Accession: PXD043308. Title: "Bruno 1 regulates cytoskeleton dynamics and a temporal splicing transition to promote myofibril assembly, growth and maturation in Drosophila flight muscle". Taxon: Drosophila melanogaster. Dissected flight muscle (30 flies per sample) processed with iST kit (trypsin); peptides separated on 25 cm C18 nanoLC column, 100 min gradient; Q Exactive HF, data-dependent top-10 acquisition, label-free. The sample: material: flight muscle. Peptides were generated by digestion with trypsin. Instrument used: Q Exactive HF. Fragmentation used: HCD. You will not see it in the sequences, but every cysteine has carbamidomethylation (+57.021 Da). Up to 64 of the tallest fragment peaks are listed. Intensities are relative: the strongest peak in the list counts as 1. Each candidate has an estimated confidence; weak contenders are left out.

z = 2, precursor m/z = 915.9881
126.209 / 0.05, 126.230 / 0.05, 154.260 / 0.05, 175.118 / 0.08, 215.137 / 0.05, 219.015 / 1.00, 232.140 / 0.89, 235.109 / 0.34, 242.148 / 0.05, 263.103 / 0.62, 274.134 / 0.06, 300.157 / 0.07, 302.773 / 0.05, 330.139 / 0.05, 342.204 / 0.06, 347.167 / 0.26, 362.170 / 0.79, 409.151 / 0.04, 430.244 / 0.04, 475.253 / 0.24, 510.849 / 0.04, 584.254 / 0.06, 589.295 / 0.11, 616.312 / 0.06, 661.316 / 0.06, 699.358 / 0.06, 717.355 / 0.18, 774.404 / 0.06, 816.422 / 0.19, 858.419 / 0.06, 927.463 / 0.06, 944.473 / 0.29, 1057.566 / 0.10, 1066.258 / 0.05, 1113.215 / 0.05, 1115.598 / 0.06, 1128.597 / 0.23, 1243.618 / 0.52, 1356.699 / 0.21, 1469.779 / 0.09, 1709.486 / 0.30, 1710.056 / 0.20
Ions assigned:
- y_1, 175.118
- y_2, 232.140
- y_3, 347.167
- y_5, 589.295
- y_6, 717.355
- y_7, 816.422
- y_8, 944.473
- y_9, 1057.566
- y_10, 1128.597
- y_11, 1243.618
- y_12, 1356.699
- y_13, 1469.779
- b_2, 263.103
- b_3, 362.170
- b_4, 475.253
- b_7, 774.404
- y_3-NH3, 330.139
- y_8-NH3, 927.463
- a_2, 235.109
- internal IQ, 242.148
- internal LDA, 300.157
- internal LLD, 342.204
Peptide call: DFVLLDAIQVQLEN[Deamidated]GR (high)
Modified residues: deamidation on N14
Monoisotopic mass: 1829.9523 Da
Observed mass: 1829.962 Da